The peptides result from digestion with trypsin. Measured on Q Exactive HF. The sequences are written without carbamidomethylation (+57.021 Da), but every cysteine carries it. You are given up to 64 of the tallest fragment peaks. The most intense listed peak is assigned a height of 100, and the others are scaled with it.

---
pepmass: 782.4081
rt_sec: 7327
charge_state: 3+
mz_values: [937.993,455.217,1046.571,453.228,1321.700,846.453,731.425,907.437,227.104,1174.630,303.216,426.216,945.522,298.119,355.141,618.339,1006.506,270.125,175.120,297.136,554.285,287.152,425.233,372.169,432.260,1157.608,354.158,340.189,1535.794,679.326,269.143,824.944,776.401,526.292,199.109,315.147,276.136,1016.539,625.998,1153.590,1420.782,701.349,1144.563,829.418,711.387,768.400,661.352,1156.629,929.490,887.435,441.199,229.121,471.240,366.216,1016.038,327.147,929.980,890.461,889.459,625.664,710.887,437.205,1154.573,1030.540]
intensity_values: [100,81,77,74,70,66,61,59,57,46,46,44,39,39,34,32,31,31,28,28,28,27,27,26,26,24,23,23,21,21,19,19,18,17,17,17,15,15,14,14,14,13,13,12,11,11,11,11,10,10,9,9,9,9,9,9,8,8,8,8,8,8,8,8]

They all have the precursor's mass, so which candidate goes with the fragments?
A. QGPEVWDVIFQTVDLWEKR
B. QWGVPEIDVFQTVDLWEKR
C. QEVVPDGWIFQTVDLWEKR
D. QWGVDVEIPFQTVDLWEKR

B

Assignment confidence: 99%
Annotated peaks: y1 (175.120), int. PE-28 (199.109), int. PE (227.104), int. ID (229.121), int. FQ (276.136), a2 (287.152), b2-18 (297.136), b2-17 (298.119), y2 (303.216), b2 (315.147), int. PEI (340.189), b3-18 (354.158), b3-17 (355.141), y5(2+) (366.216), b3 (372.169), y3 (432.260), b4-18 (453.228), int. PEID (455.217), b4 (471.240), int. PEIDV (554.285), y4 (618.339), y10(2+) (661.352), b6-18 (679.326), y11(2+) (710.887), y11(2+) iso1 (711.387), y5 (731.425), y12(2+) (768.400), prec-18(3+) (776.401), y13(2+) (824.944), y6 (846.453), y14(2+) (889.459), b8-18 (907.437), y15(2+) (937.993), y7 (945.522), b9-18 (1006.506), y17(2+) (1016.038), y17(2+) iso1 (1016.539), y8 (1046.571), y9-18 (1156.629), y9-17 (1157.608), y9 (1174.630), y10 (1321.700), y12 (1535.794)